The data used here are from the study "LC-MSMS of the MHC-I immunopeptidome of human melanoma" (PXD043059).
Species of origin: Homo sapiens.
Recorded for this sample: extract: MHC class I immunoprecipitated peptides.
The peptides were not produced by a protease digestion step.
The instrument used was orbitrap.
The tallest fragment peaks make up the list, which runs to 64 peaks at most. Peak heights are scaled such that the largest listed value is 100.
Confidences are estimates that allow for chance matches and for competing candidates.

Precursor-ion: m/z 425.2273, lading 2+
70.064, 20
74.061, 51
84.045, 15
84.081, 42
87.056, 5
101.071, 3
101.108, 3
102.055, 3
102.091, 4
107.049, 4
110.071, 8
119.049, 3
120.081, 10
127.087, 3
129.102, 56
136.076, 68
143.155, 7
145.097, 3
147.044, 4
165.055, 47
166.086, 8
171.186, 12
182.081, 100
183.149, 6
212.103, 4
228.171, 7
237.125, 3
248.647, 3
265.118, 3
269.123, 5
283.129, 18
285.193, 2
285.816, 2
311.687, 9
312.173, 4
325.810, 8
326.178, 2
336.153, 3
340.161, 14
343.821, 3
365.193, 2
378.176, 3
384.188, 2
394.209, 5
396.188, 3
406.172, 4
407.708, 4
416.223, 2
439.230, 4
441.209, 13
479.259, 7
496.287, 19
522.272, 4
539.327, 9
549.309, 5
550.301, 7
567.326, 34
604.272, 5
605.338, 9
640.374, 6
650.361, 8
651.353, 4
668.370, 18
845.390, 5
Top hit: KVGPNATY, 0.99
Chemical formula: C38H60N10O12
Precursor error: +1.0 ppm
Explained intensity: 63%
Cleavages seen: 5 of 7
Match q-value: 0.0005
From protein: Melanoma-associated antigen D1 (MAGED1, Q9Y5V3)
Species: Homo sapiens
Measured neutral mass: 848.440 Da
Labelled peaks: {"y1": 182.081, "y2": 283.129, "b2": 228.171, "b3": 285.193, "b5": 496.287, "b5^2+": 248.647, "b6": 567.326, "b7": 668.370, "y2-H2O": 265.118, "y3-H2O": 336.153, "y6-H2O": 604.272, "b5-NH3": 479.259, "b6-H2O": 549.309, "b6-NH3": 550.301, "b7-H2O": 650.361, "b7-NH3": 651.353, "b7-NH3^2+": 326.178, "a1": 101.108, "a6": 539.327, "a7": 640.374, "precursor-H2O^2+": 416.223, "int. PN": 212.103, "int. GPN": 269.123, "int. GPNA": 340.161, "int. PNAT": 384.188, "imm P": 70.064, "imm T": 74.061, "imm K-NH3": 84.081, "imm N": 87.056, "imm Y": 136.076}